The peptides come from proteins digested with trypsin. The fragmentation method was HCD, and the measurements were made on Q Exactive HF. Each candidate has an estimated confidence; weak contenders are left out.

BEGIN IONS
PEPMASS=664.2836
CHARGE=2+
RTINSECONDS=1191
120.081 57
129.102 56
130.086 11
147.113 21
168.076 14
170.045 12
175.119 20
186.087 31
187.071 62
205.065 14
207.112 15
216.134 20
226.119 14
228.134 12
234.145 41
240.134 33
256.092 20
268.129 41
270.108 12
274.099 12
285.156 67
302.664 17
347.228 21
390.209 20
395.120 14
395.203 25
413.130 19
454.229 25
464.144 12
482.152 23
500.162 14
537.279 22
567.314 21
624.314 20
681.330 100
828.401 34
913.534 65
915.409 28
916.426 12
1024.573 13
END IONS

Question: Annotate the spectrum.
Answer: y1 at 175.119; y3 at 390.209; y4 at 537.279; y5 at 624.314; y6 at 681.330; y7 at 828.401; b4 at 413.130; b5 at 500.162; b4-H2O at 395.120; b5-H2O at 482.152; a3 at 256.092; imm F at 120.081

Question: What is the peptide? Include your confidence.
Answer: (-17.03)-QDGESFGSFTNR (confidence 0.99)

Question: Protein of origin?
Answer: assimilatory sulfite reductase (ferredoxin) (LOC100821707, A0A2K2D9J6), residues 684 to 695.

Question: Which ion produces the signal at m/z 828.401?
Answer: The ion observed at m/z 828.401 is y7. It represents the last 7 residues (FGSFTNR), charge 1+.

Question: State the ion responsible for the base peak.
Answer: The m/z 681.330 peak is y6, meaning the last 6 residues (GSFTNR), charge 1+.